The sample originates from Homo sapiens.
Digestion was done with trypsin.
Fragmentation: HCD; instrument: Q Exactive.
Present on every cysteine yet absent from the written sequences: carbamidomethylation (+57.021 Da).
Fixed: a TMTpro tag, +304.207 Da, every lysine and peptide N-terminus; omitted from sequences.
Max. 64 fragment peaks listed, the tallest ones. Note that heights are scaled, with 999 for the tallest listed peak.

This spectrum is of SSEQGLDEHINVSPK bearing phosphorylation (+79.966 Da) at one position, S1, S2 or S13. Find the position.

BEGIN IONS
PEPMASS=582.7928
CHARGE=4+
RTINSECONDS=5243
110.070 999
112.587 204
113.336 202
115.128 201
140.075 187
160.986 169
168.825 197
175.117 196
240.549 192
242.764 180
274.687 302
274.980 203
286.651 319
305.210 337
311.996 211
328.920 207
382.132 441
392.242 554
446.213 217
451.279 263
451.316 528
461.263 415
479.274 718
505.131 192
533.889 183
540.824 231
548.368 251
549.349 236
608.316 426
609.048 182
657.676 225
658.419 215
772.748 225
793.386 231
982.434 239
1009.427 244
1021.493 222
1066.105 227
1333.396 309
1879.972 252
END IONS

SSEQGLDEHINVS[+79.9663]PK, with S13 as the site. ion(s): b2+ at 479.274, b3+ at 608.316 and b5+ at 793.386 | fits: S13 | does not fit: S2. A fit to b1+ at 392.242, b2+ at 479.274 and b3+ at 608.316 is obtained with S13 and not with S1.

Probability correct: 0.99
Peak labels:
110.070,imm(H)
479.274,b2+
392.242,b1+
451.316,y1+
382.132,DEH internal
608.316,b3+
461.263,b2-H2O+
305.210,cleaved tag
274.687,y2++
451.279,a2+
548.368,y2+
540.824,y7-H3PO4++
793.386,b5+
1021.493,b7+